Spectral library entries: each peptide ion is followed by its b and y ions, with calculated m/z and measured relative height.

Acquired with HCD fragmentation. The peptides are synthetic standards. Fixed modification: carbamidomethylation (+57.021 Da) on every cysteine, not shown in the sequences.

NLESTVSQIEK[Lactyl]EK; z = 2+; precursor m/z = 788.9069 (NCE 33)
147.113=188 <y1>
228.134=706 <b2>
276.155=113 <y2>
357.177=428 <b3>
444.209=65 <b4>
476.271=345 <y3>
605.314=331 <y4>
644.325=32 <b6>
718.398=265 <y5>
846.457=115 <y6>
933.489=999 <y7>
1032.557=370 <y8>
1133.605=275 <y9>
1220.637=631 <y10>
1349.679=482 <y11>

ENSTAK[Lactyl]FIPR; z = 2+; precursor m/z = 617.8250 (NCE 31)
175.119=583 <y1>
244.093=114 <b2>
272.172=999 <y2>
331.125=176 <b3>
366.724=36 <y5++>
385.256=355 <y3>
402.242=30 <y6++>
432.173=2 <b4>
452.766=10 <y7++>
482.243=3 <b8++>
503.210=7 <b5>
532.324=489 <y4>
703.326=4 <b6>
732.440=319 <y5>
803.477=838 <y6>
904.525=160 <y7>
963.478=15 <b8>
991.557=329 <y8>
1105.600=9 <y9>

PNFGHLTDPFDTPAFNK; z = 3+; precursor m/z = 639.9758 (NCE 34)
147.113=228 <y1>
212.103=340 <b2>
240.134=93 <y4++>
261.156=433 <y2>
277.130=108 <b5++>
288.661=150 <y5++>
333.672=55 <b6++>
359.171=70 <b3>
384.195=69 <b7++>
408.224=313 <y3>
416.193=37 <b4>
441.709=558 <b8++>
479.261=163 <y4>
490.235=64 <b9++>
518.759=191 <y9++>
553.252=460 <b5>
576.314=999 <y5>
621.283=120 <b11++>
666.336=156 <b6>
677.362=397 <y6>
767.383=75 <b7>
792.389=565 <y7>
882.410=667 <b8>
939.457=238 <y8>
979.463=40 <b9>
1036.510=379 <y9>
1126.532=40 <b10>
1151.537=55 <y10>
1241.559=80 <b11>
1252.584=91 <y11>
1342.606=33 <b12>

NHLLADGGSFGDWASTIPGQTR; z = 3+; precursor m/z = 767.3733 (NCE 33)
175.119=178 <y1>
252.109=132 <b2>
276.167=41 <y2>
279.653=63 <y5++>
365.193=191 <b3>
461.247=59 <y4>
478.277=100 <b4>
549.314=78 <b5>
558.299=999 <y5>
664.341=71 <b6>
671.383=112 <y6>
721.363=32 <b7>
772.431=159 <y7>
778.384=64 <b8>
859.463=350 <y8>
865.416=58 <b9>
930.500=192 <y9>
1012.485=37 <b10>
1184.533=249 <b12>

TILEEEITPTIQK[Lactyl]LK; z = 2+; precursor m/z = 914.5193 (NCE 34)
147.113=98 <y1>
215.139=778 <b2>
260.197=45 <y2>
328.223=168 <b3>
450.282=24 <y7++>
457.266=124 <b4>
460.313=214 <y3>
586.308=77 <b5>
588.372=233 <y4>
701.456=97 <y5>
715.351=96 <b6>
802.503=44 <y6>
841.467=32 <b14++>
899.556=999 <y7>
1000.604=671 <y8>
1113.688=279 <y9>
1127.583=39 <b10>
1242.730=191 <y10>
1371.773=167 <y11>
1500.816=115 <y12>
1613.900=53 <y13>

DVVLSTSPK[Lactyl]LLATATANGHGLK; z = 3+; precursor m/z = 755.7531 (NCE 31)
147.113=364 <y1>
215.103=999 <b2>
260.197=139 <y2>
314.171=606 <b3>
317.218=119 <y3>
427.255=101 <b4>
454.277=205 <y4>
485.259=136 <y10++>
633.862=9 <y13++>
702.367=29 <b7>
733.920=40 <y14++>
782.446=352 <y15++>
797.426=222 <y8>
868.464=232 <y9>
920.002=112 <y18++>
969.511=301 <y10>
976.544=105 <y19++>
1026.078=19 <y20++>
1040.548=166 <y11>
1153.632=312 <y12>
1266.716=109 <y13>
1466.833=47 <y14>
1468.826=14 <b14>

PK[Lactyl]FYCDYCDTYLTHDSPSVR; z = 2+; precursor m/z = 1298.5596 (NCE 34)
175.119=233 <y1>
298.176=999 <b2>
445.245=519 <b3>
458.272=212 <y4>
545.304=841 <y5>
608.308=160 <b4>
660.331=200 <y6>
797.390=321 <y7>
898.438=346 <y8>
1011.522=200 <y9>
1174.585=118 <y10>
1275.633=305 <y11>
1390.660=105 <y12>

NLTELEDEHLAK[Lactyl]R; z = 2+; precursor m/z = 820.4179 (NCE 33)
175.119=317 <y1>
228.134=512 <b2>
329.182=150 <b3>
375.235=181 <y2>
446.272=362 <y3>
458.225=97 <b4>
470.746=40 <y7++>
535.267=55 <y8++>
559.356=289 <y4>
591.809=172 <y9++>
656.331=92 <y10++>
696.415=446 <y5>
706.854=343 <y11++>
763.396=52 <y12++>
825.458=446 <y6>
940.485=568 <y7>
944.421=37 <b8>
1069.527=914 <y8>
1081.480=67 <b9>
1182.611=999 <y9>
1311.654=448 <y10>
1412.702=720 <y11>

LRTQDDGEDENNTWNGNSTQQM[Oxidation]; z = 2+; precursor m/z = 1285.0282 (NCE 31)
166.053=91 <y1>
294.112=711 <y2>
523.218=76 <y4>
610.250=154 <y5>
614.326=365 <b5>
724.293=81 <y6>
729.353=999 <b6>
781.315=102 <y7>
895.357=148 <y8>
915.417=136 <b8>
1030.444=228 <b9>
1081.437=217 <y9>
1159.486=309 <b10>
1273.529=82 <b11>
1387.572=43 <b12>
1488.620=96 <b13>
1959.806=159 <b17>

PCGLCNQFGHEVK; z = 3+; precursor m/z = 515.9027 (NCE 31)
147.113=999 <y1>
246.181=484 <y2>
256.645=70 <y4++>
258.091=531 <b2>
285.156=267 <y5++>
315.112=378 <b3>
358.690=229 <y6++>
375.224=214 <y3>
422.719=53 <y7++>
428.196=945 <b4>
479.741=18 <y8++>
512.283=363 <y4>
559.756=152 <y9++>
569.304=918 <y5>
586.242=191 <b10++>
588.227=437 <b5>
616.298=82 <y10++>
644.809=179 <y11++>
650.763=466 <b11++>
700.298=50 <b12++>
702.270=187 <b6>
716.373=785 <y6>
724.824=380 <y12++>
830.328=92 <b7>
844.431=146 <y7>
958.474=244 <y8>
1034.418=15 <b9>
1118.505=79 <y9>

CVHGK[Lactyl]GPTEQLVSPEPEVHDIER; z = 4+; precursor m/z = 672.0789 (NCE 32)
175.119=155 <y1>
304.162=27 <y2>
327.655=12 <b5++>
335.169=28 <y5++>
384.704=8 <y6++>
407.535=126 <y10+++>
417.246=57 <y3>
427.208=42 <b11+++>
436.546=83 <y11+++>
454.187=98 <b4>
460.231=56 <b12+++>
497.751=742 <y8++>
519.737=20 <b9++>
532.273=89 <y4>
562.273=55 <y9++>
583.767=30 <b10++>
610.799=477 <y10++>
640.309=111 <b11++>
654.303=12 <b5>
654.315=999 <y11++>
658.997=12 <y17+++>
669.331=115 <y5>
703.849=138 <y12++>
711.324=999 <b6>
760.391=76 <y13++>
768.400=35 <y6>
781.885=20 <b14++>
809.403=6 <y21+++>
824.420=30 <y14++>
846.406=2 <b15++>
897.442=57 <y7>
994.495=542 <y8>
1016.503=21 <y18++>
1123.538=23 <y9>
1135.031=10 <b20++>
1145.072=6 <y20++>
1220.591=103 <y10>
1279.610=16 <b11>
1307.623=14 <y11>
1406.691=4 <y12>

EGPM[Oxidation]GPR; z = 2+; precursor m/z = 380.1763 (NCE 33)
175.119=965 <y1>
187.071=15 <b2>
272.172=999 <y2>
284.124=18 <b3>
329.193=209 <y3>